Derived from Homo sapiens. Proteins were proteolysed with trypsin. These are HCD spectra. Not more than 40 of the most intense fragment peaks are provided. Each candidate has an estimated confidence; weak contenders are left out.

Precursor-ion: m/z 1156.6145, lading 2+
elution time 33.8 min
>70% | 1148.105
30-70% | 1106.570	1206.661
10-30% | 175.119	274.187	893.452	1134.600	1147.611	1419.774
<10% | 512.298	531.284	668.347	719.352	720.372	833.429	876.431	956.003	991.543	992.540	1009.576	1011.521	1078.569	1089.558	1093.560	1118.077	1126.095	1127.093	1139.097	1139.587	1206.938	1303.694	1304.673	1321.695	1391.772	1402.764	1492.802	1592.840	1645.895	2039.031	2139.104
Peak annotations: 175.119 y1 | 274.187 y2 | 531.284 y4 | 668.347 y5 | 893.452 y7 | 992.540 y8 | 1093.560 y9 | 1206.661 y10 | 1321.695 y11 | 1592.840 y14 | 1078.569 y19^2 | 512.298 b4 | 991.543 b9 | 1106.570 b10 | 1419.774 b13 | 2039.031 b18 | 876.431 y7-NH3 | 1304.673 y11-NH3 | 2139.104 y19-NH3 | 1089.558 b10-NH3 | 1303.694 b12-NH3 | 1402.764 b13-NH3 | 1011.521 b18-NH3^2 | 1391.772 a13 | 1147.611 parent-H2O^2 | 1148.105 parent-NH3^2 | 719.352 int PQHQEV
Peptide call: RLQNAHTGLDLTVPQHQEVR 99%
PTMs: none
Calculated mass: 2311.2145 Da
Matched intensity: 86%
Bonds covered: 12 of 19
Taxon: Homo sapiens